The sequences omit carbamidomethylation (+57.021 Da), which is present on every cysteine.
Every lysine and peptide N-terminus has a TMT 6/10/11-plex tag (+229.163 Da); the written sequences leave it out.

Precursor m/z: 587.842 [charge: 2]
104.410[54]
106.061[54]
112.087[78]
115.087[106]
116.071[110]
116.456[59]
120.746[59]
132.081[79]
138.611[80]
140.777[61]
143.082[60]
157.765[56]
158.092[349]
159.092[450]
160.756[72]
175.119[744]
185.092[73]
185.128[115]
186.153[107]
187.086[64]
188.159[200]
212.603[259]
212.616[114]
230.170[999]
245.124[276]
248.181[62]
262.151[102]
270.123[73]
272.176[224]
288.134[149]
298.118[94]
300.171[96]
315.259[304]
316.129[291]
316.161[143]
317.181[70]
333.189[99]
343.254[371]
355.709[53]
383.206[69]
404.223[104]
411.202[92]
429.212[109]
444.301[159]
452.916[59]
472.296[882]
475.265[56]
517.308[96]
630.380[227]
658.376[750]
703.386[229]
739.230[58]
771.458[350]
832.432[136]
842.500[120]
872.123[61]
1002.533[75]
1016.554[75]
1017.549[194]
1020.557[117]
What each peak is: 175.119 is y1, 262.151 is y2, 333.189 is y3, 404.223 is y4, 517.308 is y5, 703.386 is y6, 832.432 is y7, 343.254 is b1, 472.296 is b2, 658.376 is b3, 771.458 is b4, 842.500 is b5, 158.092 is y1-NH3, 245.124 is y2-NH3, 316.161 is y3-NH3, 315.259 is a1, 444.301 is a2, 630.380 is a3, 115.087 is internal-AA-CO, 143.082 is internal-AA, 185.128 is internal-IA, 272.176 is internal-WI-CO, 288.134 is internal-EW-CO, 298.118 is internal-EW-H2O, 300.171 is internal-WI, 316.129 is internal-EW, 411.202 is internal-EWI-H2O, 429.212 is internal-EWI, 112.087 is imm R-NH3, 159.092 is imm W, 230.170 is intact tag
Peptide matches:
- LEWIAASR 99%
Mods: only the fixed ones
Explained intensity: 77%
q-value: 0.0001
Neutral mass: 1173.669 Da

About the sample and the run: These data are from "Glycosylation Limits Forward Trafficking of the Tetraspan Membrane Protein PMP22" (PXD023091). The sample was sourced from Homo sapiens. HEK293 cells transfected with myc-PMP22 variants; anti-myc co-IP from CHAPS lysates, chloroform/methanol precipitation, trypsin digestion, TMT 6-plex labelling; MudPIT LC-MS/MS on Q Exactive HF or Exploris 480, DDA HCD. Recorded for this sample: strain: HEK293; material: cell lysate; treatment: anti-myc co-immunoprecipitation (PMP22 bait); extract: anti-myc immunoprecipitate; method: TMT 6-plex, MudPIT LC-MS/MS. Enzyme: trypsin. Fragmented using HCD.